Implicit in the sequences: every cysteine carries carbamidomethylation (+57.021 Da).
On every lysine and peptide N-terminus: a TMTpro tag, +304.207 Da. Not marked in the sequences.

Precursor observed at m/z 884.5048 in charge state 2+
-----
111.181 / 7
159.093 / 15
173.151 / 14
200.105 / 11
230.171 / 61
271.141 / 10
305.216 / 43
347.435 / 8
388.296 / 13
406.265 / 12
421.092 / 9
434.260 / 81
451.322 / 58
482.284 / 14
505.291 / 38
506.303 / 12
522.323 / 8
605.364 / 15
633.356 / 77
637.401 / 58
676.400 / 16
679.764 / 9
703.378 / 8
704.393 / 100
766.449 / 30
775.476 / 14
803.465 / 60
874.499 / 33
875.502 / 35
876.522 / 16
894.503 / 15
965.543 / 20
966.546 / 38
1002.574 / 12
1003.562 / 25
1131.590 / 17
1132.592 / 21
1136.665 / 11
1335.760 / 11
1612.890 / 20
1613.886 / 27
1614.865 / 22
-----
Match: EAQAVAQEWK, very strong, 99%
Calculated monoisotopic mass: 1766.9812 Da; Backbone bonds with an ion: 9 of 9; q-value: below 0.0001; Protein's organism: Mus musculus; Observed mass: 1766.995 Da; Order not fixed by the main ion series: none
Fragment ions:
| m/z | ion |
|---|---|
| 159.093 | imm W |
| 200.105 | int. AQ |
| 271.141 | int. AQA |
| 305.216 | intact tag |
| 406.265 | a1+ |
| 434.260 | b1+ |
| 451.322 | y1+ |
| 505.291 | b2+ |
| 605.364 | a3+ |
| 633.356 | b3+ |
| 637.401 | y2+ |
| 676.400 | a4+ |
| 704.393 | b4+ |
| 766.449 | y3+ |
| 803.465 | b5+ |
| 874.499 | b6+ |
| 875.502 | precursor-H2O++ |
| 894.503 | y4+ |
| 965.543 | y5+ |
| 1131.590 | b8+ |
| 1132.592 | b8+ isotope |

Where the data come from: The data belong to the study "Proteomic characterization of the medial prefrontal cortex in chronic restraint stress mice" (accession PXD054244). In terms of species, the sample is from Mus musculus. Experimental condition: material: medial prefrontal cortex. Proteolysis was carried out with trypsin. Acquisition was done on Orbitrap Fusion Lumos.